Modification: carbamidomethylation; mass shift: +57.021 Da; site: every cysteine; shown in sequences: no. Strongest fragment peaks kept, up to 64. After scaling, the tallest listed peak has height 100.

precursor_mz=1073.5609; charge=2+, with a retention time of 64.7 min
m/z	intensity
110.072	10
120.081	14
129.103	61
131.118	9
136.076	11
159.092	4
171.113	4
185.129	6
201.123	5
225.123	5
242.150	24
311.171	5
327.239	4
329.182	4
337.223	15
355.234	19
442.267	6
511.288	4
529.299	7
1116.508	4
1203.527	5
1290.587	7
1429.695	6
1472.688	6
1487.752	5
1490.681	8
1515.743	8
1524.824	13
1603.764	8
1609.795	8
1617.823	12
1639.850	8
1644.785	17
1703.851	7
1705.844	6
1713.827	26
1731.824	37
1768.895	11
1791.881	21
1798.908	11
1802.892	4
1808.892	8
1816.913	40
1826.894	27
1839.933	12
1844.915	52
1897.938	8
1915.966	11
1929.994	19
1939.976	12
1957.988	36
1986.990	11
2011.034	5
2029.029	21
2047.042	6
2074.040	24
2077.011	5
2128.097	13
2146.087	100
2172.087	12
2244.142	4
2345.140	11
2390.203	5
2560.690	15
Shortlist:
1. [Acetyl]-AKISSPTETERCIESLIAV (secure, 99%)
Elemental formula: C91H156N24O33S; Bond coverage: 10 of 18; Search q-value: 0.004; From protein: Protein S100-A11 (S100A11, P31949); Residues: 2-20; Precursor neutral mass: 2145.107 Da; Order not shown by the fragments: A1-K2, P6-I13
Peak assignments: 1617.823 y14 | 1791.881 y16 +SS | 242.150 b2 +[Acetyl]-AK | 355.234 b3 +I | 442.267 b4 +S | 529.299 b5 +S | 1515.743 b13 | 1644.785 b14 +E | 1731.824 b15 +S | 1844.915 b16 +L | 1957.988 b17 +I | 2029.029 b18 +A | 171.113 y2-H2O | 225.123 b2-NH3 | 337.223 b3-H2O | 511.288 b5-H2O | 1713.827 b15-H2O | 1826.894 b16-H2O | 1939.976 b17-H2O | 2011.034 b18-H2O | 327.239 a3 | 1487.752 a13 | 1816.913 a16 | 1929.994 a17

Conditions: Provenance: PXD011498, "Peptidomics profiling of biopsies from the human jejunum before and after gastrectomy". Species: Homo sapiens. Conditions of this sample: material: jejunum biopsy tissue; extract: peptides, guanidine HCl homogenate, acetonitrile precipitation, HLB solid phase extraction, reduced and alkylated. Measurement was carried out with no protease digestion. Spectra from Q Exactive.